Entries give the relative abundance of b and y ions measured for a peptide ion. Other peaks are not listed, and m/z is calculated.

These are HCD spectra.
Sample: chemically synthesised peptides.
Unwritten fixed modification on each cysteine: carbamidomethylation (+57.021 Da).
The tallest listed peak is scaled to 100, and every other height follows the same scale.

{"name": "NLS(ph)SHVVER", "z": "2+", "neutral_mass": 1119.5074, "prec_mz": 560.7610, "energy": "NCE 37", "msms": {"175.119": [53, "y1"],"228.134": [9, "b2"],"304.162": [20, "y2"],"320.182": [28, "y5^2"],"363.698": [10, "y6^2"],"403.230": [61, "y3"],"502.298": [100, "y4"],"639.357": [54, "y5"],"726.389": [71, "y6"],"893.388": [3, "y7"]}}

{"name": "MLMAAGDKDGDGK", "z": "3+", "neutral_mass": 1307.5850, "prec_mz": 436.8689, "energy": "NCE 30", "msms": {"147.113": [71, "y1"],"204.134": [94, "y2"],"245.132": [79, "b2"],"319.161": [4, "y3"],"376.183": [30, "y4"],"396.180": [23, "y8^2"],"431.699": [69, "y9^2"],"467.217": [100, "y10^2"],"491.210": [27, "y5"],"532.737": [100, "y11^2"],"589.280": [30, "y12^2"],"619.305": [31, "y6"],"734.332": [18, "y7"],"791.353": [65, "y8"],"862.390": [72, "y9"],"933.427": [80, "y10"]}}

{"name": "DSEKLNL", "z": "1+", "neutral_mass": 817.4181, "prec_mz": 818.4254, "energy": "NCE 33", "msms": {"203.066": [26, "b2"],"246.145": [4, "y2"],"332.109": [28, "b3"],"359.229": [3, "y3"],"460.204": [27, "b4"],"487.324": [19, "y4"],"573.288": [100, "b5"],"616.366": [8, "y5"],"687.331": [39, "b6"]}}

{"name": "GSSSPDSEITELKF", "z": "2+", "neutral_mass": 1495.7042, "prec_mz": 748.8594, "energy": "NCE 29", "msms": {"145.061": [18, "b2"],"232.093": [18, "b3"],"294.181": [27, "y2"],"319.125": [13, "b4"],"407.265": [17, "y3"],"531.205": [4, "b6"],"536.308": [8, "y4"],"589.801": [60, "y10^2"],"633.317": [21, "y11^2"],"637.356": [21, "y5"],"747.279": [4, "b8"],"750.440": [8, "y6"],"860.363": [7, "b9"],"879.482": [5, "y7"],"966.514": [14, "y8"],"1081.541": [11, "y9"],"1178.594": [100, "y10"],"1203.538": [7, "b12"],"1265.626": [12, "y11"]}}